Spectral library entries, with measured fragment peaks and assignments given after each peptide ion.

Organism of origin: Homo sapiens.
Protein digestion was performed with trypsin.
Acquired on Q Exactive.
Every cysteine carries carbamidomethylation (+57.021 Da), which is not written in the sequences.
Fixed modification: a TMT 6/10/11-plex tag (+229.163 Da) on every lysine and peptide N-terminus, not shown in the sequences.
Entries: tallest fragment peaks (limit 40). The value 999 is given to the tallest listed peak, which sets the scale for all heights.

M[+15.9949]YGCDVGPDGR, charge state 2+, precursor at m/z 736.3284
112.087 59 R-17 immonium
116.071 77
136.076 75 Y immonium
158.092 122 y1-17
175.119 179 y1
175.156 62
176.160 125
188.160 193
215.114 83 y2-17
230.170 939 whole tag
232.140 999 y2
270.108 75 internal GPD
273.212 83
285.212 109
287.191 78
301.207 107
313.207 147
315.260 57
343.254 56
376.276 77
422.260 340
427.193 73 y4-17
458.282 55
484.214 117 y5-17
501.242 89 y5
533.292 68 b3-64
600.309 501 y6
605.317 127
623.330 75
672.409 72
704.326 126 p-64(2+)
715.337 59 y7
808.348 597 b5-64
826.369 89
907.418 77 b6-64
932.390 59 y9
964.443 85 b7-64
1095.456 61 y10
1176.519 105 b9-64
1249.511 147
Certainty: almost certain, 99%

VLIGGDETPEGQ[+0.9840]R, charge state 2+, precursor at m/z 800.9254
110.071 258
112.086 85 R-17 immonium
116.070 80
136.075 136
155.081 87
158.092 132 y1-17
175.118 617 y1
176.159 129
178.052 100
188.159 160
201.123 177
210.024 79
227.102 83 internal PE
230.169 999 whole tag
283.103 90
301.243 284 a1
312.177 219
329.237 370 b1
340.124 107
342.075 83
359.212 91
361.182 183 y3
376.274 132
433.296 77
442.321 305 b2
473.327 80
486.301 157
499.270 105
555.406 97 b3
570.251 88 y5-17
587.277 93 y5
630.355 75
688.323 110 y6
784.474 119 b6
817.364 142 y7
1046.436 98 y10
1073.414 104
1159.520 97 y11
1272.600 107 y12
1443.712 102
Certainty: almost certain, 98%